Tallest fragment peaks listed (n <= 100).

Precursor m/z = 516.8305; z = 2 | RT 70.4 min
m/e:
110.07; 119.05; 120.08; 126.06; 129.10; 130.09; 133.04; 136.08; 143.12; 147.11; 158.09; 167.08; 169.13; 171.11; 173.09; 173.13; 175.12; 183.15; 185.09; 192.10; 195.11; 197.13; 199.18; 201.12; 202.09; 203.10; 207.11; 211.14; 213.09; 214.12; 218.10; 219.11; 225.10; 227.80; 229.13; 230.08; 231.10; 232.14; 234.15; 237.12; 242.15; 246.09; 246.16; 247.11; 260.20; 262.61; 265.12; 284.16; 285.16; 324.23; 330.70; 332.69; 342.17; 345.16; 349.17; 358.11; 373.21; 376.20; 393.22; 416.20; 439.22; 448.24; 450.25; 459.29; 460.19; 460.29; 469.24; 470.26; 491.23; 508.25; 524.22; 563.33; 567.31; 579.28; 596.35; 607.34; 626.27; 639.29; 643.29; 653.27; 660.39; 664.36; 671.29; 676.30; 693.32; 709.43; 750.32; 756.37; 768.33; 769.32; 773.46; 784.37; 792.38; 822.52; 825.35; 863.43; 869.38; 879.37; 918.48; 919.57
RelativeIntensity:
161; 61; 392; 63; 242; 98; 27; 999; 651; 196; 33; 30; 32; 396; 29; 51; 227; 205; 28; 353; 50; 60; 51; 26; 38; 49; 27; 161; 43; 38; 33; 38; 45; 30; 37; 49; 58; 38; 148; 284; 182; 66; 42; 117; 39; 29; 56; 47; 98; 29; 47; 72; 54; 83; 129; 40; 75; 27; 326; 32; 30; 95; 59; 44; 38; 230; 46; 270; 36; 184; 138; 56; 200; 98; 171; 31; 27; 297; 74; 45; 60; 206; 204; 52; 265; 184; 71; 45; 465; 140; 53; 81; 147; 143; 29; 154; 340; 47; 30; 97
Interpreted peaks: 129.10 [y_1-H2O] | 460.29 [y_8++] | 183.15 [a_2] | 147.11 [y_1] | 709.43 [y_6] | 596.35 [y_5] | 211.14 [b_2] | 110.07 [imm. H] | 822.52 [y_7] | 130.09 [y_1-NH3] | 919.57 [y_8] | 773.46 [b_7] | 459.29 [y_4] | 260.20 [y_2] | 324.23 [b_3]
Ranking: {"IPLIHQALK": 0.90}
Elemental formula: C49H85N13O11
Theoretical neutral mass: 1031.6492 Da
Mass error: -2.6 ppm
Matched intensity: 17%
Cleavages seen: 7 of 8
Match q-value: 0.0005
Species: Mus musculus
Measured neutral mass: 1031.646 Da
Residues whose order the peaks leave open: Q6-A7
Probable co-eluting peptide: HSQNGFIVPPPPEK (3+), giving 225.10 [b_2] | 373.21 [y_3] | 470.26 [y_4] | 524.22 [b_5] | 567.31 [y_5] | 664.36 [y_6] | 671.29 [b_6] | 784.37 [b_7]

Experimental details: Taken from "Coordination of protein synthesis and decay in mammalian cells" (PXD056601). The sample derives from Mus musculus. Proteins were cut into peptides with trypsin. MS instrument: Orbitrap Exploris 480 | fragmentation: HCD.